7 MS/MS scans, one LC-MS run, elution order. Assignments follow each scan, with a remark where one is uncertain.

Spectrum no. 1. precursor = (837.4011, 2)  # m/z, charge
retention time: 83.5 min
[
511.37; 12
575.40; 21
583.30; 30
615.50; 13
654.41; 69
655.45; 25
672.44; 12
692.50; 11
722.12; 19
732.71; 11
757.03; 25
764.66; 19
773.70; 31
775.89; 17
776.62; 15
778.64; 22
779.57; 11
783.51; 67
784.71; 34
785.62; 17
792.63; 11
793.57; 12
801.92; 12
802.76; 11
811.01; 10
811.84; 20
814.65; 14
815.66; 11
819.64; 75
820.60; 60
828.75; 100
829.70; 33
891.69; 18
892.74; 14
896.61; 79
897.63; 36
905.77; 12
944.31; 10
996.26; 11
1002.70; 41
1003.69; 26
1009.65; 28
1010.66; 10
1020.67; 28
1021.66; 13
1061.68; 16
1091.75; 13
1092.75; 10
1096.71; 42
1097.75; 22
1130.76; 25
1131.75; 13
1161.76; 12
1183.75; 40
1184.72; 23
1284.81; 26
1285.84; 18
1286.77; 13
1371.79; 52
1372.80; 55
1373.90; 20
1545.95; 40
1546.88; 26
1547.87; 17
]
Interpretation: KC[Propionamide]STSSLLEAC[Carbamidomethyl]TFR (prob. 75%)
Fragment assignments:
[
511.37; 12 [n/a]
575.40; 21 [n/a]
583.30; 30 [y4]
615.50; 13 [n/a]
654.41; 69 [y5]
655.45; 25 [y5 isotope]
672.44; 12 [n/a]
692.50; 11 [n/a]
722.12; 19 [n/a]
732.71; 11 [n/a]
757.03; 25 [n/a]
764.66; 19 [n/a]
773.70; 31 [y13 2+]
775.89; 17 [n/a]
776.62; 15 [n/a]
778.64; 22 [b7]
779.57; 11 [b7 isotope]
783.51; 67 [y6]
784.71; 34 [n/a]
785.62; 17 [n/a]
792.63; 11 [n/a]
793.57; 12 [n/a]
801.92; 12 [n/a]
802.76; 11 [n/a]
811.01; 10 [n/a]
811.84; 20 [n/a]
814.65; 14 [n/a]
815.66; 11 [n/a]
819.64; 75 [n/a]
820.60; 60 [n/a]
828.75; 100 [prec-H2O 2+]
829.70; 33 [n/a]
891.69; 18 [b8]
892.74; 14 [n/a]
896.61; 79 [y7]
897.63; 36 [y7 isotope]
905.77; 12 [n/a]
944.31; 10 [n/a]
996.26; 11 [n/a]
1002.70; 41 [b9-H2O]
1003.69; 26 [b9-H2O isotope]
1009.65; 28 [y8]
1010.66; 10 [y8 isotope]
1020.67; 28 [b9]
1021.66; 13 [b9 isotope]
1061.68; 16 [n/a]
1091.75; 13 [b10]
1092.75; 10 [b10 isotope]
1096.71; 42 [y9]
1097.75; 22 [y9 isotope]
1130.76; 25 [n/a]
1131.75; 13 [n/a]
1161.76; 12 [n/a]
1183.75; 40 [y10]
1184.72; 23 [y10 isotope]
1284.81; 26 [y11]
1285.84; 18 [y11 isotope]
1286.77; 13 [n/a]
1371.79; 52 [y12]
1372.80; 55 [y12 isotope]
1373.90; 20 [n/a]
1545.95; 40 [y13]
1546.88; 26 [y13 isotope]
1547.87; 17 [n/a]
]

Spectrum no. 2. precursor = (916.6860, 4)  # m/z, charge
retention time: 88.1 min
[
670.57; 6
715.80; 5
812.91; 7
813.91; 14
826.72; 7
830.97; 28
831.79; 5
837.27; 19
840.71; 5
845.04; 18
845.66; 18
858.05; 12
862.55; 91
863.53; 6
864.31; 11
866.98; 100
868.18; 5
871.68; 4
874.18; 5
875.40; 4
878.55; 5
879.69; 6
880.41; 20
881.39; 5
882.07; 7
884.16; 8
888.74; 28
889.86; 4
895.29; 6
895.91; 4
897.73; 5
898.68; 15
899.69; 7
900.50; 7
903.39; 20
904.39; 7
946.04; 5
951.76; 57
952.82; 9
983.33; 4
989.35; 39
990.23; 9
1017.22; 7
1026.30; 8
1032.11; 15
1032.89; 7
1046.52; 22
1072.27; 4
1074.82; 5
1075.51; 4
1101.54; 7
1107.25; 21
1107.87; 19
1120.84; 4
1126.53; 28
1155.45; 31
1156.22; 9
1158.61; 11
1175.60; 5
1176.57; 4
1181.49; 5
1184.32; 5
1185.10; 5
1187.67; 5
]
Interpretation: not identified

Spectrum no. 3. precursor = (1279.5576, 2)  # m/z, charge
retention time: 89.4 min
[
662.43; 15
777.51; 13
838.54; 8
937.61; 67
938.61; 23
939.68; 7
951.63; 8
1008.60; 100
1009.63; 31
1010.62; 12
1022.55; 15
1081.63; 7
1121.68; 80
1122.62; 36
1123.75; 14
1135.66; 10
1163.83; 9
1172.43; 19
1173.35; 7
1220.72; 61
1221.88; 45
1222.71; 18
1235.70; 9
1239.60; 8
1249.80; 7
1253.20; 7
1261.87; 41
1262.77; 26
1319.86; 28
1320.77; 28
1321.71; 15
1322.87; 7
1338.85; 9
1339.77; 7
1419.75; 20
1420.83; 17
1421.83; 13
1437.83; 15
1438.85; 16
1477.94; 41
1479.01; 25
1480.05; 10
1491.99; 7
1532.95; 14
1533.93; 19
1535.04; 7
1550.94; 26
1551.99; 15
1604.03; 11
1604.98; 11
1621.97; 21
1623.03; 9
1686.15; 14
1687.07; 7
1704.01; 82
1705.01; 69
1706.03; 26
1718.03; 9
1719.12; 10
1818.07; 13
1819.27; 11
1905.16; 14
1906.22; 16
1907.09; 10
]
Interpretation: SQC[Propionamide]TYSNPEGTVVLAC[Carbamidomethyl]DQAQC[Carbamidomethyl]R (prob. 70%)
Fragment assignments:
[
662.43; 15 [y5]
777.51; 13 [y6]
838.54; 8 [b7-NH3]
937.61; 67 [y7]
938.61; 23 [y7 isotope]
939.68; 7 [n/a]
951.63; 8 [n/a]
1008.60; 100 [y8]
1009.63; 31 [y8 isotope]
1010.62; 12 [n/a]
1022.55; 15 [n/a]
1081.63; 7 [b9]
1121.68; 80 [y9]
1122.62; 36 [y9 isotope]
1123.75; 14 [n/a]
1135.66; 10 [n/a]
1163.83; 9 [n/a]
1172.43; 19 [y20 2+]
1173.35; 7 [n/a]
1220.72; 61 [y10]
1221.88; 45 [y10 isotope]
1222.71; 18 [n/a]
1235.70; 9 [n/a]
1239.60; 8 [b11]
1249.80; 7 [n/a]
1253.20; 7 [n/a]
1261.87; 41 [n/a]
1262.77; 26 [n/a]
1319.86; 28 [y11]
1320.77; 28 [n/a]
1321.71; 15 [n/a]
1322.87; 7 [n/a]
1338.85; 9 [b12]
1339.77; 7 [b12 isotope]
1419.75; 20 [b13-H2O]
1420.83; 17 [n/a]
1421.83; 13 [n/a]
1437.83; 15 [b13]
1438.85; 16 [b13 isotope]
1477.94; 41 [y13]
1479.01; 25 [y13 isotope]
1480.05; 10 [n/a]
1491.99; 7 [n/a]
1532.95; 14 [b14-H2O]
1533.93; 19 [b14-NH3]
1535.04; 7 [b14-NH3 isotope]
1550.94; 26 [b14]
1551.99; 15 [b14 isotope]
1604.03; 11 [b15-H2O]
1604.98; 11 [b15-H2O isotope]
1621.97; 21 [b15]
1623.03; 9 [b15 isotope]
1686.15; 14 [n/a]
1687.07; 7 [n/a]
1704.01; 82 [y15]
1705.01; 69 [y15 isotope]
1706.03; 26 [n/a]
1718.03; 9 [n/a]
1719.12; 10 [n/a]
1818.07; 13 [y16]
1819.27; 11 [n/a]
1905.16; 14 [y17]
1906.22; 16 [y17 isotope]
1907.09; 10 [n/a]
]

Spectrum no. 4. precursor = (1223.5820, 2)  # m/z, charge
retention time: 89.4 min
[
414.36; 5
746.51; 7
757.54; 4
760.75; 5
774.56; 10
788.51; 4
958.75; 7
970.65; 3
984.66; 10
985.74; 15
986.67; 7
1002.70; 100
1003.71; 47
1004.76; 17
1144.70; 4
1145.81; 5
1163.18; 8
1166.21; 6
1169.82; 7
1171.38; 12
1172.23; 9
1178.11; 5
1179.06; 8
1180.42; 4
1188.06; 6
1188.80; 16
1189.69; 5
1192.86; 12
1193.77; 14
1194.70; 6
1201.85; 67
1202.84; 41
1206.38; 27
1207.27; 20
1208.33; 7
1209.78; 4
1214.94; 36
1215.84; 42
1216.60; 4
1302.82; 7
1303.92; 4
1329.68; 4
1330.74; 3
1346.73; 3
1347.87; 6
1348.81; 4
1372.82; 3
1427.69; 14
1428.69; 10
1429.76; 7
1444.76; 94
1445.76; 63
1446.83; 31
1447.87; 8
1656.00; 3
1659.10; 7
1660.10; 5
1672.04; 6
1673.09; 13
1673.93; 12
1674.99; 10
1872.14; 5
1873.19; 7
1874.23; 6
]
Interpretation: RQEC[Carbamidomethyl]SIPVC[Propionamide]GQDQVTVAMTPR (prob. 90%)
Mods: carbamidomethylation on C4 and propionamide on C9
Precursor error: -2.8 ppm
From protein: Prothrombin (F2, P00734)
Residues whose order the peaks leave open: Q2-E3, S5-I6, Q13-V14, T15-V16, A17-R21
Fragment assignments:
[
414.36; 5 [b3]
746.51; 7 [a6]
757.54; 4 [n/a]
760.75; 5 [n/a]
774.56; 10 [b6]
788.51; 4 [y14 2+]
958.75; 7 [n/a]
970.65; 3 [b8]
984.66; 10 [y9-H2O]
985.74; 15 [y9-NH3]
986.67; 7 [y9-NH3 isotope]
1002.70; 100 [y9]
1003.71; 47 [y9 isotope]
1004.76; 17 [n/a]
1144.70; 4 [b9]
1145.81; 5 [y20 2+]
1163.18; 8 [n/a]
1166.21; 6 [n/a]
1169.82; 7 [n/a]
1171.38; 12 [n/a]
1172.23; 9 [n/a]
1178.11; 5 [n/a]
1179.06; 8 [n/a]
1180.42; 4 [n/a]
1188.06; 6 [n/a]
1188.80; 16 [n/a]
1189.69; 5 [n/a]
1192.86; 12 [n/a]
1193.77; 14 [n/a]
1194.70; 6 [n/a]
1201.85; 67 [b10]
1202.84; 41 [b10 isotope]
1206.38; 27 [n/a]
1207.27; 20 [n/a]
1208.33; 7 [n/a]
1209.78; 4 [n/a]
1214.94; 36 [prec-H2O 2+]
1215.84; 42 [n/a]
1216.60; 4 [n/a]
1302.82; 7 [y12]
1303.92; 4 [y12 isotope]
1329.68; 4 [b11]
1330.74; 3 [b11 isotope]
1346.73; 3 [n/a]
1347.87; 6 [n/a]
1348.81; 4 [n/a]
1372.82; 3 [n/a]
1427.69; 14 [b12-NH3]
1428.69; 10 [b12-NH3 isotope]
1429.76; 7 [n/a]
1444.76; 94 [b12]
1445.76; 63 [b12 isotope]
1446.83; 31 [n/a]
1447.87; 8 [n/a]
1656.00; 3 [y15-NH3]
1659.10; 7 [n/a]
1660.10; 5 [n/a]
1672.04; 6 [b14]
1673.09; 13 [y15]
1673.93; 12 [y15 isotope]
1674.99; 10 [n/a]
1872.14; 5 [b16]
1873.19; 7 [y17]
1874.23; 6 [y17 isotope]
]

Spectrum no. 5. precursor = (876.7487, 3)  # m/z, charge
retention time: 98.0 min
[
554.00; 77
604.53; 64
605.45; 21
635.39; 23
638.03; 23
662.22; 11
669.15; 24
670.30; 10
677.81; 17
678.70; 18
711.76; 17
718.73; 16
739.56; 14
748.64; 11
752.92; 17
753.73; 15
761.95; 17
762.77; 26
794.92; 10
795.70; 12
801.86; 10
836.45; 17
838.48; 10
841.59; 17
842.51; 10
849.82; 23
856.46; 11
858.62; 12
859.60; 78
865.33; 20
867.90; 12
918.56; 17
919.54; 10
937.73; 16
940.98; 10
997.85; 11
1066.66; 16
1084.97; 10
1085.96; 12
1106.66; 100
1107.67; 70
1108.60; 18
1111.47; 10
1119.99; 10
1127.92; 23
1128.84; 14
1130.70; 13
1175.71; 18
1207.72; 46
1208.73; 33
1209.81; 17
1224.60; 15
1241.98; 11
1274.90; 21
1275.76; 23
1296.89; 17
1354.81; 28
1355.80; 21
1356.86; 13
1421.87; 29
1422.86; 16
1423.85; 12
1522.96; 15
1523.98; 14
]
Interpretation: VEKPTADAEAYVFTPNM[Oxidation]IC[Propionamide]AGGEK (prob. 35%)
Fragment assignments:
[
554.00; 77 [y10 2+]
604.53; 64 [y11 2+]
605.45; 21 [n/a]
635.39; 23 [y6]
638.03; 23 [b12 2+]
662.22; 11 [n/a]
669.15; 24 [n/a]
670.30; 10 [n/a]
677.81; 17 [n/a]
678.70; 18 [n/a]
711.76; 17 [b13 2+]
718.73; 16 [n/a]
739.56; 14 [n/a]
748.64; 11 [y7]
752.92; 17 [n/a]
753.73; 15 [n/a]
761.95; 17 [b14 2+]
762.77; 26 [n/a]
794.92; 10 [n/a]
795.70; 12 [n/a]
801.86; 10 [n/a]
836.45; 17 [n/a]
838.48; 10 [n/a]
841.59; 17 [n/a]
842.51; 10 [n/a]
849.82; 23 [n/a]
856.46; 11 [n/a]
858.62; 12 [b16-H2O 2+]
859.60; 78 [n/a]
865.33; 20 [n/a]
867.90; 12 [b16 2+]
918.56; 17 [n/a]
919.54; 10 [n/a]
937.73; 16 [n/a]
940.98; 10 [n/a]
997.85; 11 [b18 2+]
1066.66; 16 [n/a]
1084.97; 10 [b19 2+]
1085.96; 12 [n/a]
1106.66; 100 [y10]
1107.67; 70 [y10 isotope]
1108.60; 18 [n/a]
1111.47; 10 [n/a]
1119.99; 10 [n/a]
1127.92; 23 [n/a]
1128.84; 14 [n/a]
1130.70; 13 [n/a]
1175.71; 18 [b11]
1207.72; 46 [y11]
1208.73; 33 [y11 isotope]
1209.81; 17 [n/a]
1224.60; 15 [n/a]
1241.98; 11 [b23 2+]
1274.90; 21 [b12]
1275.76; 23 [n/a]
1296.89; 17 [n/a]
1354.81; 28 [y12]
1355.80; 21 [y12 isotope]
1356.86; 13 [n/a]
1421.87; 29 [b13]
1422.86; 16 [b13 isotope]
1423.85; 12 [n/a]
1522.96; 15 [b14]
1523.98; 14 [b14 isotope]
]

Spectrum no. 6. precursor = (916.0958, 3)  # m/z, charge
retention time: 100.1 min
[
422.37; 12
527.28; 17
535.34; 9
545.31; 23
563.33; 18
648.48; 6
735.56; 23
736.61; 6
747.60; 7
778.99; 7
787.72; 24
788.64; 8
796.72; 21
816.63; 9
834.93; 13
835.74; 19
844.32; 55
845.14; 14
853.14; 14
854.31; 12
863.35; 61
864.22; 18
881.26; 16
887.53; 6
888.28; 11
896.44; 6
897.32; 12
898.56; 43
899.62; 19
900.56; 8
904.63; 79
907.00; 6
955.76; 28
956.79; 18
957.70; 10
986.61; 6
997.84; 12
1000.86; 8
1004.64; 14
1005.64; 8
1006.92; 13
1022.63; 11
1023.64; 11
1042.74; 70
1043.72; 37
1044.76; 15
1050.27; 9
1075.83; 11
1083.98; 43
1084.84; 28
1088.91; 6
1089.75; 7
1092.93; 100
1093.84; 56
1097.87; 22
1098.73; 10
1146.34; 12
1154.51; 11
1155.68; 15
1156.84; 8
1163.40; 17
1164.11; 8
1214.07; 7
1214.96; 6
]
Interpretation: TSESGTPSSSTPQENTISGYSLLTC[Propionamide]K (prob. 70%)
Fragment assignments:
[
422.37; 12 [y3]
527.28; 17 [n/a]
535.34; 9 [y4 or a6]
545.31; 23 [b6-H2O]
563.33; 18 [b6]
648.48; 6 [y5]
735.56; 23 [y6]
736.61; 6 [y6 isotope]
747.60; 7 [b8]
778.99; 7 [n/a]
787.72; 24 [n/a]
788.64; 8 [n/a]
796.72; 21 [b16 2+]
816.63; 9 [n/a]
834.93; 13 [n/a]
835.74; 19 [n/a]
844.32; 55 [b17-H2O 2+]
845.14; 14 [n/a]
853.14; 14 [b17 2+]
854.31; 12 [n/a]
863.35; 61 [y15 2+]
864.22; 18 [n/a]
881.26; 16 [n/a]
887.53; 6 [b18-H2O 2+]
888.28; 11 [n/a]
896.44; 6 [b18 2+]
897.32; 12 [n/a]
898.56; 43 [y7]
899.62; 19 [y7 isotope]
900.56; 8 [n/a]
904.63; 79 [y16-H2O 2+]
907.00; 6 [n/a]
955.76; 28 [y8]
956.79; 18 [y8 isotope]
957.70; 10 [n/a]
986.61; 6 [n/a]
997.84; 12 [n/a]
1000.86; 8 [y18 2+]
1004.64; 14 [n/a]
1005.64; 8 [n/a]
1006.92; 13 [n/a]
1022.63; 11 [b11]
1023.64; 11 [n/a]
1042.74; 70 [y9]
1043.72; 37 [y9 isotope]
1044.76; 15 [n/a]
1050.27; 9 [b21 2+]
1075.83; 11 [n/a]
1083.98; 43 [n/a]
1084.84; 28 [n/a]
1088.91; 6 [n/a]
1089.75; 7 [n/a]
1092.93; 100 [y20 2+]
1093.84; 56 [n/a]
1097.87; 22 [n/a]
1098.73; 10 [n/a]
1146.34; 12 [n/a]
1154.51; 11 [n/a]
1155.68; 15 [y10]
1156.84; 8 [y10 isotope]
1163.40; 17 [n/a]
1164.11; 8 [n/a]
1214.07; 7 [n/a]
1214.96; 6 [n/a]
]

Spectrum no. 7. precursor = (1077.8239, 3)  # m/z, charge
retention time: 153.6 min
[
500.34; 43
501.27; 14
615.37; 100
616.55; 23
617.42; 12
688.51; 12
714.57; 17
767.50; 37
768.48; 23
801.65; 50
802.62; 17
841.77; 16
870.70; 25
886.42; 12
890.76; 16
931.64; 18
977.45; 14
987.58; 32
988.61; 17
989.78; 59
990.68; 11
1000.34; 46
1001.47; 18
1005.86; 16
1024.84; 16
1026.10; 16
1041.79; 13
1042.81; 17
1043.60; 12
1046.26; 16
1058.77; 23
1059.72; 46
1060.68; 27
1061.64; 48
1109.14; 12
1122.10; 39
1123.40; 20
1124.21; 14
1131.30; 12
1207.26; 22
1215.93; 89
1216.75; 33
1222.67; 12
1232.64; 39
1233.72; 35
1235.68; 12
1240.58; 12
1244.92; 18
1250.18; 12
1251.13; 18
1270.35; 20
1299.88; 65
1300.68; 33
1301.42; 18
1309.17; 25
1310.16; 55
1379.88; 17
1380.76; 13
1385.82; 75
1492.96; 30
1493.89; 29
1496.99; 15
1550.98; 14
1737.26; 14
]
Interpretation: Q[Deamidated]GFEPPSFVGWFLGWDDDYWSVDPLDR (prob. 35%); else QGFEPPSFVGWFLGWDDDYWSVDPLDR as its M+1 isotope (prob. 15%)
Fragment assignments (first sequence):
[
500.34; 43 [y4]
501.27; 14 [y4 isotope]
615.37; 100 [y5]
616.55; 23 [y5 isotope]
617.42; 12 [n/a]
688.51; 12 [n/a]
714.57; 17 [y6]
767.50; 37 [n/a]
768.48; 23 [n/a]
801.65; 50 [y7]
802.62; 17 [y7 isotope]
841.77; 16 [y13 2+]
870.70; 25 [n/a]
886.42; 12 [n/a]
890.76; 16 [n/a]
931.64; 18 [n/a]
977.45; 14 [n/a]
987.58; 32 [y8]
988.61; 17 [y8 isotope]
989.78; 59 [n/a]
990.68; 11 [n/a]
1000.34; 46 [y16 2+]
1001.47; 18 [n/a]
1005.86; 16 [n/a]
1024.84; 16 [n/a]
1026.10; 16 [n/a]
1041.79; 13 [b18 2+]
1042.81; 17 [n/a]
1043.60; 12 [n/a]
1046.26; 16 [n/a]
1058.77; 23 [n/a]
1059.72; 46 [n/a]
1060.68; 27 [n/a]
1061.64; 48 [n/a]
1109.14; 12 [n/a]
1122.10; 39 [n/a]
1123.40; 20 [b19 2+]
1124.21; 14 [n/a]
1131.30; 12 [n/a]
1207.26; 22 [b20-H2O 2+]
1215.93; 89 [b20 2+]
1216.75; 33 [n/a]
1222.67; 12 [n/a]
1232.64; 39 [n/a]
1233.72; 35 [n/a]
1235.68; 12 [y20-H2O 2+]
1240.58; 12 [n/a]
1244.92; 18 [y20 2+]
1250.18; 12 [n/a]
1251.13; 18 [n/a]
1270.35; 20 [n/a]
1299.88; 65 [n/a]
1300.68; 33 [n/a]
1301.42; 18 [n/a]
1309.17; 25 [b22 2+]
1310.16; 55 [n/a]
1379.88; 17 [n/a]
1380.76; 13 [n/a]
1385.82; 75 [n/a]
1492.96; 30 [n/a]
1493.89; 29 [n/a]
1496.99; 15 [n/a]
1550.98; 14 [b14]
1737.26; 14 [n/a]
]

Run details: Sample from Homo sapiens. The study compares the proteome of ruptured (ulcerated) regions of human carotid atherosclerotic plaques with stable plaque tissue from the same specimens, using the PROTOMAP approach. The sample: material: carotid atherosclerotic plaque tissue; clinical group: carotid atherosclerosis; method: SDS-PAGE in-gel tryptic digest, label-free LC-MS/MS; fraction: gel band 6. The digest was prepared with trypsin. Fragmented using CID. Expect fragment mass errors of up to 0.5 m/z.